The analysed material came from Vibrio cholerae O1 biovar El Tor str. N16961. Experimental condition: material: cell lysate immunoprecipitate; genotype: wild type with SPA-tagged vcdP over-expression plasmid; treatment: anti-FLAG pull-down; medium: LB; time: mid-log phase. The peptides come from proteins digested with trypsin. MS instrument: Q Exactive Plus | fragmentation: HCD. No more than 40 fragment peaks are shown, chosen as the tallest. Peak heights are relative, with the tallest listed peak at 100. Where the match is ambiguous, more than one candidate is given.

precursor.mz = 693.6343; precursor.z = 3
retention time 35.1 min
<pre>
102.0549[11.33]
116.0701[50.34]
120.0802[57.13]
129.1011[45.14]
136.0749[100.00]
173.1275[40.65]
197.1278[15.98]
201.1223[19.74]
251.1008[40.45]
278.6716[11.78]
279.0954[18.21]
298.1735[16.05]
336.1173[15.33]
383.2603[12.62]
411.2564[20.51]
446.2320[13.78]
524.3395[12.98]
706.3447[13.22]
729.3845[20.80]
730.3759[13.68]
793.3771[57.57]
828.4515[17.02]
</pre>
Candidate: DYGYMSSGYYVSLM[Oxidation]AEAR
Confidence: 0.90
Molecular formula: C91H131N21O31S2
Calculated mass: 2077.8761 Da
Precursor mass error: +2.4 ppm
Explained intensity: 59%
Backbone bonds with an ion: 5 of 17
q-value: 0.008
From protein: Ribosomal protein S6 modification protein-related protein (VC_2333, Q9KPN3)
Organism: Vibrio cholerae
Order not fixed by the main ion series: D1-Y2, Y4-V11, L13-M14, A15-R18
Assignments: 102.0549 Imm-E; 136.0749 Imm-Y; 173.1275 internal SL-CO; 201.1223 internal SL; 251.1008 a2; 279.0954 b2; 336.1173 b3; 446.2320 y4; 706.3447 y6; 729.3845 y7-CH4SO; 793.3771 y7; 828.4515 y8-CH4SO